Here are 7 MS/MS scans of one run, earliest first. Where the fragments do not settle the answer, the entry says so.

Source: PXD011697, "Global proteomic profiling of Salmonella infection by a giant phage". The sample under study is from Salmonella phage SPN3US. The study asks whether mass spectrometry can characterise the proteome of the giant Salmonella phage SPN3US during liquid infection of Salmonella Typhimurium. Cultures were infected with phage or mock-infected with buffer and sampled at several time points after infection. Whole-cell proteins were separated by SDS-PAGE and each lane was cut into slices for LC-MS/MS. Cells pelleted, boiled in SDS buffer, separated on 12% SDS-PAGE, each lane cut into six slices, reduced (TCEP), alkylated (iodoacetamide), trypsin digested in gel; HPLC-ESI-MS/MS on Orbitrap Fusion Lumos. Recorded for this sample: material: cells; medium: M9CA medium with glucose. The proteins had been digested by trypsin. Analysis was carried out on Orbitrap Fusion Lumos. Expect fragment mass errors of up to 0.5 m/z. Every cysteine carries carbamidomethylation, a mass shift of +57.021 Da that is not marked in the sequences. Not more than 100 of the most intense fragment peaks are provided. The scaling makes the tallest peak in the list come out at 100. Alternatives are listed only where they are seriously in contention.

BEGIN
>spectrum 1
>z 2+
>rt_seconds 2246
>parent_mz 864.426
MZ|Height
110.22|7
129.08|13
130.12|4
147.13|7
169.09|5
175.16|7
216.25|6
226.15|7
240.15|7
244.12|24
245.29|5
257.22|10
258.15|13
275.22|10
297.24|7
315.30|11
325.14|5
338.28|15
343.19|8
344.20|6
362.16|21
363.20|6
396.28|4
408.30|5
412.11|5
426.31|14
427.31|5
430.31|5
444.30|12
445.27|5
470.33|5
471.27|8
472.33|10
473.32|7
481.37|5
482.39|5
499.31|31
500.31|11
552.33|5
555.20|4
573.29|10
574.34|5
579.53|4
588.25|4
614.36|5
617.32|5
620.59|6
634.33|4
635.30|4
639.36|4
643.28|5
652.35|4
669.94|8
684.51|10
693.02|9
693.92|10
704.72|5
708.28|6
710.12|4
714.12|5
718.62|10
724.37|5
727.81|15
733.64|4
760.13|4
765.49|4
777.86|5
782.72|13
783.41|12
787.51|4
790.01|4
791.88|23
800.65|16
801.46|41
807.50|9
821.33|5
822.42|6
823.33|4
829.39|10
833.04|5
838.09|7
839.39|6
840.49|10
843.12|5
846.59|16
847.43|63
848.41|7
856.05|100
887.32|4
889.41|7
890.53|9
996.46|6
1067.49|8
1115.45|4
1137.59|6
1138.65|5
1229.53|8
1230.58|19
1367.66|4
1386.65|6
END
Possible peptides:
* [Acetyl]-SGGVTFAARPQDHSQK, 0.80
Fragment assignments: 110.22 = imm(H), 129.08 = y(1)-H2O, 147.13 = y(1), 169.09 = b(2)-H2O, 216.25 = a(3), 226.15 = b(3)-H2O, 244.12 = b(3), 257.22 = y(2)-H2O, 258.15 = y(2)-NH3, 275.22 = y(2), 315.30 = a(4), 325.14 = b(4)-H2O, 343.19 = b(4), 362.16 = y(3), 363.20 = y(3)+i, 426.31 = b(5)-H2O, 427.31 = b(5)-H2O+i, 444.30 = b(5), 445.27 = b(5)+i, 481.37 = y(4)-H2O, 499.31 = y(4), 500.31 = y(4)+i, 573.29 = b(6)-H2O, 574.34 = b(6)-H2O+i, 614.36 = y(5), 634.33 = a(7), 724.37 = y(6)-H2O, 821.33 = y(7)-H2O, 822.42 = y(7)-NH3, 823.33 = y(7)-NH3+i, 839.39 = y(7), 889.41 = b(9), 1137.59 = y(10), 1138.65 = y(10)+i, 1229.53 = b(12), 1367.66 = y(12)-H2O

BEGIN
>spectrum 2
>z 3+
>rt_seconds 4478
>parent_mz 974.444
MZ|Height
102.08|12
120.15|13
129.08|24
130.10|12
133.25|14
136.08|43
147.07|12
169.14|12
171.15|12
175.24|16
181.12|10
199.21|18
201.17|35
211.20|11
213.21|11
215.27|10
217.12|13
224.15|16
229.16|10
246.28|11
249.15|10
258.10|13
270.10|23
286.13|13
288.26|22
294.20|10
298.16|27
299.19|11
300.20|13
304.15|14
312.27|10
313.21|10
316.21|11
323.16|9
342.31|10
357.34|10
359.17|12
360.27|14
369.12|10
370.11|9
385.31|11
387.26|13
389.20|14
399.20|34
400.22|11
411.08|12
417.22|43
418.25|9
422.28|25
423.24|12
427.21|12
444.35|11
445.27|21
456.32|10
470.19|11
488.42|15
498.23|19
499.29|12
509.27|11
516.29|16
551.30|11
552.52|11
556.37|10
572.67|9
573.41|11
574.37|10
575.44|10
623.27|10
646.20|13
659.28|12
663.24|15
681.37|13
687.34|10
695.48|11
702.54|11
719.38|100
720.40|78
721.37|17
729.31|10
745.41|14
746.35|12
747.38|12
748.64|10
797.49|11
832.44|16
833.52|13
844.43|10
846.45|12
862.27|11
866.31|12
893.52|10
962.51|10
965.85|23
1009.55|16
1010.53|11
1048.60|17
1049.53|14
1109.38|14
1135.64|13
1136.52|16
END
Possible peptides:
* ESAEVFDTKGEESDVYSSEIPAEFQK, 0.50
* ESAEVFDTKGEESNVYSSEIPAEFQ[Deamidated]K, 0.30
The fragments do not clearly separate these candidates.
Fragment assignments under the best match: 102.08 = a(1), 120.15 = imm(F), 136.08 = imm(Y), 147.07 = y(1), 217.12 = b(2), 288.26 = b(3), 399.20 = b(4)-H2O, 400.22 = b(4)-H2O+i, 417.22 = b(4), 418.25 = b(4)+i, 422.28 = y(3), 498.23 = b(5)-H2O, 516.29 = b(5), 551.30 = y(4), 663.24 = b(6), 719.38 = y(6), 832.44 = y(7), 1048.60 = y(9), 1049.53 = y(9)+i, 1135.64 = y(10)

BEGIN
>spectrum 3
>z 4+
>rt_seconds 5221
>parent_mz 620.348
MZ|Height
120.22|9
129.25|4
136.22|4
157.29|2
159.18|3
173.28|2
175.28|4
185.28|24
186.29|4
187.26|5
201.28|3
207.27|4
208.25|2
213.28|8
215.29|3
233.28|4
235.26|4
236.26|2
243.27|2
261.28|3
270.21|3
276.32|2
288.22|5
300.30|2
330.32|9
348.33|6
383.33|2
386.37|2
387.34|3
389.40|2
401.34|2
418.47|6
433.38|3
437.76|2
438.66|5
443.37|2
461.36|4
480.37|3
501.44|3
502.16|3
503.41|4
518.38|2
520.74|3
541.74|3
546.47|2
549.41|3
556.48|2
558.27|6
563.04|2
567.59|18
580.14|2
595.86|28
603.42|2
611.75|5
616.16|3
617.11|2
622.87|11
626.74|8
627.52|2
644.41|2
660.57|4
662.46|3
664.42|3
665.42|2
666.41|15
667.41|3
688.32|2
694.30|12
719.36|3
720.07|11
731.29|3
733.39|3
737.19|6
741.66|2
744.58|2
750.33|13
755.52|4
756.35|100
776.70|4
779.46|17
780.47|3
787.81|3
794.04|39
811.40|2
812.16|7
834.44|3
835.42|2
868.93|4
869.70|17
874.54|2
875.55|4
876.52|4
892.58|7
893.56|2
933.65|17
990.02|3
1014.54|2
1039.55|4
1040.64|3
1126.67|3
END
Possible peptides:
* VLGETIKDALGEHILDRVETIR isolated at M+1, 0.99
Fragment assignments: 185.28 = a(2), 213.28 = b(2), 288.22 = y(2), 389.40 = y(3), 626.74 = y(10)(2+), 719.36 = y(12)(2+), 868.93 = y(15)(2+)

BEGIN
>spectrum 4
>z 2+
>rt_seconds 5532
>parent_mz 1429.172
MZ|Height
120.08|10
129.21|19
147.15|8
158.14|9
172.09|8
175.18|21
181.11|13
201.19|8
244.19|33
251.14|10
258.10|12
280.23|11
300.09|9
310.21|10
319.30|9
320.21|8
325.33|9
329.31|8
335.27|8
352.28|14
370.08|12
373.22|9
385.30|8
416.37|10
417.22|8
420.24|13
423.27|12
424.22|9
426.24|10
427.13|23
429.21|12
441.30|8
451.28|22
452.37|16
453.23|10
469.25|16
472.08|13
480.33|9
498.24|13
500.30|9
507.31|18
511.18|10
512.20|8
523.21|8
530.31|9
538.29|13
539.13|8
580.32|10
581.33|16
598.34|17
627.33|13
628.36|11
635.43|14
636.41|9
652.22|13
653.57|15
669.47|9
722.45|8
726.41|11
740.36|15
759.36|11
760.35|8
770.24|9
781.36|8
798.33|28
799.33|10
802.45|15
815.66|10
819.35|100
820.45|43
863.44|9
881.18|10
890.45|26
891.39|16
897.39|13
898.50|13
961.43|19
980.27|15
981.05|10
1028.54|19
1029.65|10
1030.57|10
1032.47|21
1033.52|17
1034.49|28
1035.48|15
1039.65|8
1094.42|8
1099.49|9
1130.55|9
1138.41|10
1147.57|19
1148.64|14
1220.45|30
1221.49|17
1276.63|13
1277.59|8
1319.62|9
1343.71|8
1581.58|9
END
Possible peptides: none found

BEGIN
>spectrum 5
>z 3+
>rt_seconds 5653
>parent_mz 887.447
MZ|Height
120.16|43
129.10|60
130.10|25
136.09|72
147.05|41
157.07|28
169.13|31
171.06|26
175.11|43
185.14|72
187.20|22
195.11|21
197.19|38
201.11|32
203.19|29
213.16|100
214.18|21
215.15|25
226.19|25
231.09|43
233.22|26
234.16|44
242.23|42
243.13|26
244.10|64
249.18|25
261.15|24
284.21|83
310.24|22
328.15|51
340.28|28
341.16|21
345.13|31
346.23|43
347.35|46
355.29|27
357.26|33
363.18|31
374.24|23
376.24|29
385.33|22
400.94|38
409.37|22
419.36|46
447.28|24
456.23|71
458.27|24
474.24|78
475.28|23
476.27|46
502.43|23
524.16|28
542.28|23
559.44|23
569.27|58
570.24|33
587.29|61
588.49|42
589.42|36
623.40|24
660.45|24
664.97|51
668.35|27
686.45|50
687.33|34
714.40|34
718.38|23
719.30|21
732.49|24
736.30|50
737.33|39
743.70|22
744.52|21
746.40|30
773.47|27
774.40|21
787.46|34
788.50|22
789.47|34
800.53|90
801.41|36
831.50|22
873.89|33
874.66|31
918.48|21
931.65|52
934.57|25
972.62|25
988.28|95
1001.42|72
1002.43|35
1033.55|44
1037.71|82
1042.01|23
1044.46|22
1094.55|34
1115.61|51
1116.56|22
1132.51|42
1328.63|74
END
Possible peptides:
* [Acetyl]-TSDQLVLDFINEKNPDAELELSK, 0.85
Fragment assignments: 120.16 = imm(F), 129.10 = y(1)-H2O, 147.05 = y(1), 203.19 = a(2), 213.16 = b(2)-H2O, 231.09 = b(2), 234.16 = y(2), 328.15 = b(3)-H2O, 346.23 = b(3), 347.35 = y(3), 456.23 = b(4)-H2O, 458.27 = y(4)-H2O or y(12)(3+), 474.24 = b(4), 475.28 = b(4)+i, 476.27 = y(4), 569.27 = b(5)-H2O, 587.29 = b(5), 589.42 = y(5), 668.35 = b(6)-H2O, 686.45 = b(6), 718.38 = y(6), 773.47 = b(13)(2+), 789.47 = y(7), 800.53 = y(14)(2+), 873.89 = y(15)(2+), 931.65 = y(16)(2+), 988.28 = y(17)(2+), 1001.42 = y(9), 1002.43 = y(9)+i, 1037.71 = y(18)(2+), 1044.46 = b(9)-NH3, 1094.55 = y(19)(2+), 1115.61 = y(10), 1116.56 = y(10)+i

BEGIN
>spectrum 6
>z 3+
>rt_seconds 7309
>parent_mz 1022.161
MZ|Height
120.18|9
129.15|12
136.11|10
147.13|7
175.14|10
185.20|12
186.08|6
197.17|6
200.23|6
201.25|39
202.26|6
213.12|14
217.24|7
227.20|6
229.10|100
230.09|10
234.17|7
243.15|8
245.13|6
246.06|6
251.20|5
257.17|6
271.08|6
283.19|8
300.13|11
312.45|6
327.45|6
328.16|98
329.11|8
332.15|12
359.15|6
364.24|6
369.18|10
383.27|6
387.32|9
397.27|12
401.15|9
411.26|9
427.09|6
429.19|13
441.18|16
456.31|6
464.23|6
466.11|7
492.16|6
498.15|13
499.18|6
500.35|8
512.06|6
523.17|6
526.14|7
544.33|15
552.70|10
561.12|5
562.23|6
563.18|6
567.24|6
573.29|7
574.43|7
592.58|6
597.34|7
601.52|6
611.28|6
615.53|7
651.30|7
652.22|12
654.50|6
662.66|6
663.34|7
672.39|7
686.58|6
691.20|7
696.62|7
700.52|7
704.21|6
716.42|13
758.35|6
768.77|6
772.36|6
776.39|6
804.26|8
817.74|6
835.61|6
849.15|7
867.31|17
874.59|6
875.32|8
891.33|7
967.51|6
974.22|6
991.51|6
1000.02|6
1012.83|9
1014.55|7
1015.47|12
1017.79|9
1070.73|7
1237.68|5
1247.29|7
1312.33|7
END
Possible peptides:
* DIVIPDSEDFLSVFDYLQNHYGVYSK isolated at M+1, 0.90
Fragment assignments: 120.18 = imm(F), 129.15 = y(1)-H2O, 136.11 = imm(Y), 147.13 = y(1), 201.25 = a(2), 229.10 = b(2), 234.17 = y(2), 300.13 = a(3), 328.16 = b(3), 397.27 = y(3), 441.18 = b(4), 716.42 = y(6), 867.31 = y(14)(2+), 967.51 = y(8), 1312.33 = y(22)(2+)

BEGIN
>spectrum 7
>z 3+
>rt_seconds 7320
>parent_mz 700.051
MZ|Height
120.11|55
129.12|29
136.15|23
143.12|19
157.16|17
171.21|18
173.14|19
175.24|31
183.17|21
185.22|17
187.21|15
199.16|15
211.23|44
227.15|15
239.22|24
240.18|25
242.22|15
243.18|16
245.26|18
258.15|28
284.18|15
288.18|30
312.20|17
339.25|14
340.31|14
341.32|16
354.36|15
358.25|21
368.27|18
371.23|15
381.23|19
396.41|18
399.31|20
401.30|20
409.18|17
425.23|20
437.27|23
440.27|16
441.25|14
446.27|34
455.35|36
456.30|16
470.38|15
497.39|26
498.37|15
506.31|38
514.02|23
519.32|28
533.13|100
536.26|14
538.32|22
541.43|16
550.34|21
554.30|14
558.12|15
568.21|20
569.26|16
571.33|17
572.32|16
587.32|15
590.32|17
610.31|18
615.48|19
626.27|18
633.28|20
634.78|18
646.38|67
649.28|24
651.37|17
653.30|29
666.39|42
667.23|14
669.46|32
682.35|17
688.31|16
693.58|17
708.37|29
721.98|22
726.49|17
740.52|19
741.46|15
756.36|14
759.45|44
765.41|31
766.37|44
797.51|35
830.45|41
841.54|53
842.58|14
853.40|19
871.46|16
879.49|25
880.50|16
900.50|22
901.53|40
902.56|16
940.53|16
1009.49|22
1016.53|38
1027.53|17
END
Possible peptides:
* [Delta:H(2)C(2)]-VLESLTGALTADAALLSAAER, 0.85
Fragment assignments: 157.16 = y(1)-H2O, 175.24 = y(1), 211.23 = a(2), 239.22 = b(2), 368.27 = b(3), 437.27 = b(4)-H2O, 446.27 = y(4), 455.35 = b(4), 506.31 = b(10)(2+), 533.13 = y(5) or b(11)-H2O(2+), 550.34 = b(5)-H2O, 646.38 = y(6), 651.37 = y(13)(2+) or b(6)-H2O, 669.46 = b(6), 708.37 = b(7)-H2O, 726.49 = b(7), 759.45 = y(7), 766.37 = y(16)(2+), 797.51 = b(8), 830.45 = y(8), 901.53 = y(9), 902.56 = y(9)+i, 1016.53 = y(10)